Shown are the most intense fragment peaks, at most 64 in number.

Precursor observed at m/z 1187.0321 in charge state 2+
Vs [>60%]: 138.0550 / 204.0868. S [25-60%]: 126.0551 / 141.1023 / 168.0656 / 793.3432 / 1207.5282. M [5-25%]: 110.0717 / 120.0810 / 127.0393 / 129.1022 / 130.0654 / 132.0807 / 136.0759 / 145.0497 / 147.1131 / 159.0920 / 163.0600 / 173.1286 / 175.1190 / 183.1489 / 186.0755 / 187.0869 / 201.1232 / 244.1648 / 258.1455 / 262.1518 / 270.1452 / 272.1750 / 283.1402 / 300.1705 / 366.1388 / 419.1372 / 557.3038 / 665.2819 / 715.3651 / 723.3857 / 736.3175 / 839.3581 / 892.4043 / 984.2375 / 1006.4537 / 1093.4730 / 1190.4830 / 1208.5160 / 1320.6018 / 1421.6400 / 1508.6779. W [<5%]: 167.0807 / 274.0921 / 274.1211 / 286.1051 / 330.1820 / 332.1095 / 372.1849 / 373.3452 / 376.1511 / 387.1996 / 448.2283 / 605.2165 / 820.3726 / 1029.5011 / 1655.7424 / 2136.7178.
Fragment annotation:
ion	m/z
y1 +R	175.1190
y2 +S	262.1518
y3 +W	448.2283
y5 +GC[+57.0215]	665.2819
y6 +A	736.3175
y7 +G	793.3432
y8 +V	892.4043
y9 +N	1006.4537
y10 +S	1093.4730
y11 +N	1207.5282
y12 +I	1320.6018
y13 +T	1421.6400
y14 +S	1508.6779
y15 +F	1655.7424
b2 +LW	300.1705
b3 +S	387.1996
y11-NH3	1190.4830
a2	272.1750
int SED	332.1095
int SSED	419.1372
imm. F	120.0810
imm. W	159.0920
Proposed peptide: LWSSEDFSTINSNVGAGC[+57.0215]WSR (99%)
Mods: carbamidomethylation on C18
Error: +0.2 ppm
Intensity explained: 34%
Bond coverage: 16 of 20
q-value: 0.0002
From protein: Galactocerebrosidase (Galc, P54818)
Protein positions: 270-290
Protein's organism: Mus musculus
Precursor neutral mass: 2372.050 Da
Order taken from the database: L1-W2, S4-D6, G17-C18

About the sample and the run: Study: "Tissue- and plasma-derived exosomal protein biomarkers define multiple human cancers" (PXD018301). The study's record names Homo sapiens and Mus musculus. The study profiles the proteome of exosomes and exomeres from cancer cell lines, tissue explants, plasma and other bodily fluids to find pan-exosome markers and cancer-specific exosomal protein biomarkers. Sample conditions: strain: Pan02 (pancreatic cancer cell line); material: exosomes from cell culture supernatant; extract: sequential ultracentrifugation, tryptic digest. Enzyme: trypsin. Which fragmentation method? HCD.